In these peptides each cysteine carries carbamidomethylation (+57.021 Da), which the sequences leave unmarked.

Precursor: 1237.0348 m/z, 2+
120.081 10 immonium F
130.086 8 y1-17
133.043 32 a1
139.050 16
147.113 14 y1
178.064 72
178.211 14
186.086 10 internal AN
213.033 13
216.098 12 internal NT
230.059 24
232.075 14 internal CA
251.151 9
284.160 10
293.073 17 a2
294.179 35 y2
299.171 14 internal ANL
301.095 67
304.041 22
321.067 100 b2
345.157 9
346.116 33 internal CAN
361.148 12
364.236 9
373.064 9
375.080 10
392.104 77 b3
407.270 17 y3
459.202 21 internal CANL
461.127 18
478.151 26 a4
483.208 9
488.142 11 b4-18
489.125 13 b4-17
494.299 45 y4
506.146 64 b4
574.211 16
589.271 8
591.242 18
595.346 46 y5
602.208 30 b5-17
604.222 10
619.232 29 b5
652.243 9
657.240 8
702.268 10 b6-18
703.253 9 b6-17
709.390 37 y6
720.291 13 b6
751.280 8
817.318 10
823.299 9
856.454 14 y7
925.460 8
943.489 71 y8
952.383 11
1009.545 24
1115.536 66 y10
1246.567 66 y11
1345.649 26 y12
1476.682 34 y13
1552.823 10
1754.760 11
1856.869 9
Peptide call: CCANLTGGYMVMGDSFNTSLFK
Conf.: 99%
Modified residues: only the fixed ones | Monoisotopic mass: 2472.0582 Da | Precursor mass error: -1.3 ppm | Intensity explained: 68% | Cleavages seen: 17 of 21 | Observed mass: 2472.055 Da | Residues the ladder does not order: G7-Y9, G13-D14

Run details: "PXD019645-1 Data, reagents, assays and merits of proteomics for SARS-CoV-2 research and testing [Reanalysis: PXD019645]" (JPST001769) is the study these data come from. Enzyme: trypsin. Note that the instrument was Orbitrap Fusion Lumos.